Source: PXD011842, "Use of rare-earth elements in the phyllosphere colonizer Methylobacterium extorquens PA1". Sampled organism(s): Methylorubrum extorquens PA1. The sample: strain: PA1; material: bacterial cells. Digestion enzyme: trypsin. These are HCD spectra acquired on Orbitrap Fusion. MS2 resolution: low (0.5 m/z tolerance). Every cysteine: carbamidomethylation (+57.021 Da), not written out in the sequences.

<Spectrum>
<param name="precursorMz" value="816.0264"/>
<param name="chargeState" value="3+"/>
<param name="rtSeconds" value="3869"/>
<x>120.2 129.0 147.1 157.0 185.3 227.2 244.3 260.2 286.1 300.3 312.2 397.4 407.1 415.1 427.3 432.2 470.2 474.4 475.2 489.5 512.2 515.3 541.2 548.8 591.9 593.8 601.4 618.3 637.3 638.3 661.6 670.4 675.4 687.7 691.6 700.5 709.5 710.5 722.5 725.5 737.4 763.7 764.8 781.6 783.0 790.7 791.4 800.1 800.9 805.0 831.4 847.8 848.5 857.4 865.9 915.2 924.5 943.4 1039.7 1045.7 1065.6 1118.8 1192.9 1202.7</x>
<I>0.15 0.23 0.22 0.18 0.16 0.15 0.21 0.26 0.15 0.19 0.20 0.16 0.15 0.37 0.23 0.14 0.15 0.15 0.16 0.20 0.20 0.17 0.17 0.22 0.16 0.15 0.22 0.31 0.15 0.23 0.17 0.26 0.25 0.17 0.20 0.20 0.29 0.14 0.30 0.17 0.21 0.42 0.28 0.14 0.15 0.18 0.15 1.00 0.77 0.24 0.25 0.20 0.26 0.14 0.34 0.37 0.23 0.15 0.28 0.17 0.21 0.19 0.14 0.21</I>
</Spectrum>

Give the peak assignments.
800.1 -> y14 2+ | 415.1 -> b4-NH3 | 915.2 -> y16 2+ | 618.3 -> b5 | 1039.7 -> y9 | 848.5 -> b7 | 260.2 -> y2 | 831.4 -> b7-NH3 | 924.5 -> y8 | 147.1 -> y1 | 1202.7 -> y10 | 120.2 -> immonium F | 432.2 -> b4

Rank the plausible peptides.
SDDNWVMPGKNYDSNNFSDLK [0.99]